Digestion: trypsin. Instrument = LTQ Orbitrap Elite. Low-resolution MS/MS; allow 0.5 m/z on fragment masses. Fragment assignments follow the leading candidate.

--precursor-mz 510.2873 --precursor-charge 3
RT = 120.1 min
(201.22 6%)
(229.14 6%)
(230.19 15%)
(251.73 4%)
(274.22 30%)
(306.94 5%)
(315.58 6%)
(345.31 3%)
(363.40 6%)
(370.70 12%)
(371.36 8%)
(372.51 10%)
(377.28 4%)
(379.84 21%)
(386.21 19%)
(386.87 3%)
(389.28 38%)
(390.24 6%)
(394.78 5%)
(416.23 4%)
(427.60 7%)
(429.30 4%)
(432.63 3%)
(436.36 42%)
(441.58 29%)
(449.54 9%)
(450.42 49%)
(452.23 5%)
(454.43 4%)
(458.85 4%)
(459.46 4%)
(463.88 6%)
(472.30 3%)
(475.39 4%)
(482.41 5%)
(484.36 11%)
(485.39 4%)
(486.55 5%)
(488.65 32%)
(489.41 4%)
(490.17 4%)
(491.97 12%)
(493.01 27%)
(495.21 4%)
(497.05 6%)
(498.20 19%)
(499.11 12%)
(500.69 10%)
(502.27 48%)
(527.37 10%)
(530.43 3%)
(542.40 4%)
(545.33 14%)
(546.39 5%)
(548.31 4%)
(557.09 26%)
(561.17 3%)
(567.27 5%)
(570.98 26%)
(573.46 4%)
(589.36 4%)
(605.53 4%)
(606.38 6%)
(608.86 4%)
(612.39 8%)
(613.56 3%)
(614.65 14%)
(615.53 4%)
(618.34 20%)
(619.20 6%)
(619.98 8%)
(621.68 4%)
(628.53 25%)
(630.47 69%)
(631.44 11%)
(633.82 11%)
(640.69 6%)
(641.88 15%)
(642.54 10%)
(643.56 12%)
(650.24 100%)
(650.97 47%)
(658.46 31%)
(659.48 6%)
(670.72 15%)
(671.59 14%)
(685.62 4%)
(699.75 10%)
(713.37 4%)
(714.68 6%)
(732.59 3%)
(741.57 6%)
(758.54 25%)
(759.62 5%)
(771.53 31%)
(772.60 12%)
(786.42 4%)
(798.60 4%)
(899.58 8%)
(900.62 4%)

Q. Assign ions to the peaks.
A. 274.22 [y2], 389.28 [y3], 502.27 [y4], 630.47 [y5], 758.54 [y6], 379.84 [y6++], 436.36 [y7++], 493.01 [y8++], 650.24 [y10++], 230.19 [b2], 416.23 [b3], 545.33 [b4], 658.46 [b5], 771.53 [b6], 386.21 [b6++], 899.58 [b7], 450.42 [b7++], 570.98 [b9++], 628.53 [b10++], 612.39 [y5-H2O], 527.37 [b4-H2O], 390.24 [y3 M+1], 546.39 [b4 M+1], 613.56 [y5-H2O M+1], 631.44 [y5 M+1], 659.48 [b5 M+1], 759.62 [y6 M+1], 772.60 [b6 M+1], 900.62 [b7 M+1]

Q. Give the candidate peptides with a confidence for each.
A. TKWELLQQIDVR - 99%

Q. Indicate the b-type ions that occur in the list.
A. b2, b3, b4, b5, b6, b7, b9 and b10.

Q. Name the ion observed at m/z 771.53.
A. m/z 771.53 is assigned as b6, that is, the first 6 residues (TKWELL), charge 1+.

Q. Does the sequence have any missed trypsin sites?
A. 1 altogether: after K2.

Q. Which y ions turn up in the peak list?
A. y2, y3, y4, y5, y6, y7, y8 and y10.